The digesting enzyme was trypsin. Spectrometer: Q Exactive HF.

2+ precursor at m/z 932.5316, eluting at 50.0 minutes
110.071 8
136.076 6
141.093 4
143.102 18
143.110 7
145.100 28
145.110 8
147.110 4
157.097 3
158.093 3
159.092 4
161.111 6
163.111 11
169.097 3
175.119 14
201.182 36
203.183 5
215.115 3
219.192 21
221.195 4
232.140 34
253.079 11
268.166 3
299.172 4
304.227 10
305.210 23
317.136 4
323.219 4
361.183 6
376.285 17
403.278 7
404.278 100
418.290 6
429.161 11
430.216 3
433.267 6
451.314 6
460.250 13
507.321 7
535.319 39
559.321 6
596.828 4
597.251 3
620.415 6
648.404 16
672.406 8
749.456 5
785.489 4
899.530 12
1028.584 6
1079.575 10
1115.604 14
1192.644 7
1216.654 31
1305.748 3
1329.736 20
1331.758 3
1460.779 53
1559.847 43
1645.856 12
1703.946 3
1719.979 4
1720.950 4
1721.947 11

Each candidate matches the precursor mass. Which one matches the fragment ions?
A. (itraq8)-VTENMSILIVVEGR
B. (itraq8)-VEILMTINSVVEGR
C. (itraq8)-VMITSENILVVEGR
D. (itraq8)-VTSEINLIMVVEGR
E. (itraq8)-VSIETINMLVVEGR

Option: C; peptide: (itraq8)-VMITSENILVVEGR. How many b and y ions match? 12 for A, 9 for B, 20 for C, 8 for D and 10 for E.

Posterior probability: 0.99
Interpreted peaks: {"158.093": "y1-NH3", "175.119": "y1", "215.115": "y2-NH3", "232.140": "y2", "361.183": "y3", "376.285": "a1", "404.278": "b1", "460.250": "y4", "507.321": "a2", "535.319": "b2", "559.321": "y5", "620.415": "a3", "648.404": "b3", "672.406": "y6", "749.456": "b4", "785.489": "y7", "899.530": "y8", "1028.584": "y9", "1079.575": "b7", "1115.604": "y10", "1192.644": "b8", "1216.654": "y11", "1305.748": "b9", "1329.736": "y12", "1460.779": "y13"}